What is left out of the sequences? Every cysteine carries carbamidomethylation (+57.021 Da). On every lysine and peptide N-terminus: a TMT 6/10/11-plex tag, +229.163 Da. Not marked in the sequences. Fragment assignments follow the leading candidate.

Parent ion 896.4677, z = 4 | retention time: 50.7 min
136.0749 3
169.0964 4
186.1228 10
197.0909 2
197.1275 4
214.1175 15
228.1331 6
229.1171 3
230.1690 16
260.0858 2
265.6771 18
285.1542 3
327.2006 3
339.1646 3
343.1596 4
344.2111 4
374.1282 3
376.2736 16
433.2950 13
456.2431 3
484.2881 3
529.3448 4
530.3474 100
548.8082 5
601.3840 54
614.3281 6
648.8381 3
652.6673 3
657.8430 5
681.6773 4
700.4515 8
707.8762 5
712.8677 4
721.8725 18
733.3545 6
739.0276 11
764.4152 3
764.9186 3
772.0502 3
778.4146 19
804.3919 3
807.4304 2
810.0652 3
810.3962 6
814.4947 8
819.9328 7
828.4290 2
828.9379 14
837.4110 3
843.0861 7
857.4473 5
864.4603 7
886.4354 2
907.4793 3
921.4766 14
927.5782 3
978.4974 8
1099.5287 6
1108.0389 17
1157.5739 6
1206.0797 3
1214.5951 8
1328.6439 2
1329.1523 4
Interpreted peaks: 376.2736 is y(1), 433.2950 is y(2), 530.3474 is y(3), 265.6771 is y(3)(2+), 601.3840 is y(4), 700.4515 is y(5), 814.4947 is y(6), 927.5782 is y(7), 344.2111 is b(1), 484.2881 is b(4)(2+), 548.8082 is b(5)(2+), 614.3281 is b(6)(2+), 657.8430 is b(7)(2+), 721.8725 is b(8)(2+), 778.4146 is b(9)(2+), 828.9379 is b(10)(2+), 857.4473 is b(11)(2+), 921.4766 is b(12)(2+), 978.4974 is b(13)(2+), 652.6673 is b(13)(3+), 681.6773 is b(14)(3+), 1108.0389 is b(16)(2+), 739.0276 is b(16)(3+), 1157.5739 is b(17)(2+), 772.0502 is b(17)(3+), 1214.5951 is b(18)(2+), 810.0652 is b(18)(3+), 843.0861 is b(19)(3+), 1328.6439 is b(20)(2+), 648.8381 is b(7)-18(2+), 712.8677 is b(8)-18(2+), 819.9328 is b(10)-18(2+), 1099.5287 is b(16)-17(2+), 1206.0797 is b(18)-17(2+), 169.0964 is internal AP, 186.1228 is internal VN-28, 214.1175 is internal VN, 228.1331 is internal IN, 229.1171 is internal VE, 260.0858 is internal SGD, 285.1542 is internal NVA, 327.2006 is internal INV, 343.1596 is internal NVE, 374.1282 is internal NSGD, 456.2431 is internal NVEI, 230.1690 is whole tag, 810.3962 is b(18)(3+) M+1, 1329.1523 is b(20)(2+) M+1
Assignment: NHKEEMSQLTGQNSGDVNVEINVAPGK
Confidence: very strong
Close rivals: none close
Modifications: only the fixed ones
Mass error: -8.4 ppm
Explained intensity: 90%
Bonds covered: 23 of 26
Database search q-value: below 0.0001
Organism: Homo sapiens
Order not shown by the fragments: H2-E4, G15-D16

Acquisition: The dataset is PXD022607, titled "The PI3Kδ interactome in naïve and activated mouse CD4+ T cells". The sample was obtained from Mus musculus. Experimental condition: material: CD4+ T cell blasts; extract: streptavidin affinity purification; mixed: p110δ-AviTag vs control pull-down, unstimulated vs TCR-stimulated. The protease used was trypsin. The peptide ions were fragmented by HCD; the mass spectrometer was Q Exactive Plus.